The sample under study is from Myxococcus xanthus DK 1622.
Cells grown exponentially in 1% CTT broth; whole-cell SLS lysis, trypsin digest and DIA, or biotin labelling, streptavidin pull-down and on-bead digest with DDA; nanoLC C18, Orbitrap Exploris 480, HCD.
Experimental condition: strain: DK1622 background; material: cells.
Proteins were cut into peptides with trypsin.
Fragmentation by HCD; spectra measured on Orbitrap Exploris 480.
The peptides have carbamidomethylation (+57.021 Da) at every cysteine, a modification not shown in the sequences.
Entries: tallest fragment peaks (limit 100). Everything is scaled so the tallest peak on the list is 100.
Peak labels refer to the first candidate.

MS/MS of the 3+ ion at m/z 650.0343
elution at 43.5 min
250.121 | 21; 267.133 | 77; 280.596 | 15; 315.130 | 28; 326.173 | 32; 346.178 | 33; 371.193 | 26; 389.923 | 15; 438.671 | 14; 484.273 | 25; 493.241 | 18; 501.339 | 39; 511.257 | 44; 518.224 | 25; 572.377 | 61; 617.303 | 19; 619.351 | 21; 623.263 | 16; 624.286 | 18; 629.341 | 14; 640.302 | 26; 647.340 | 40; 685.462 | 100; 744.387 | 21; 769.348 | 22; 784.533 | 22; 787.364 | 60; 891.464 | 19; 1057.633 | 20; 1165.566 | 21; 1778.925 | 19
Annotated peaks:
y5+ 501.339
y6+ +A 572.377
y7+ +L 685.462
y8+ +V 784.533
y11+ +ASD 1057.633
b3+ +LEQ 371.193
b4+ +L 484.273
b5+ +Y 647.340
b6+ +P 744.387
b7+ +F 891.464
int. PFASD 518.224
Peptide: LEQLYPFASDVLAGLIAK
Conf.: firm
Also possible: none close
Mods: none
Chemical formula: C92H146N20O26
Monoisotopic mass: 1947.0717 Da
Precursor error: +4.8 ppm
Taxon: Myxococcus xanthus
Neutral mass: 1947.081 Da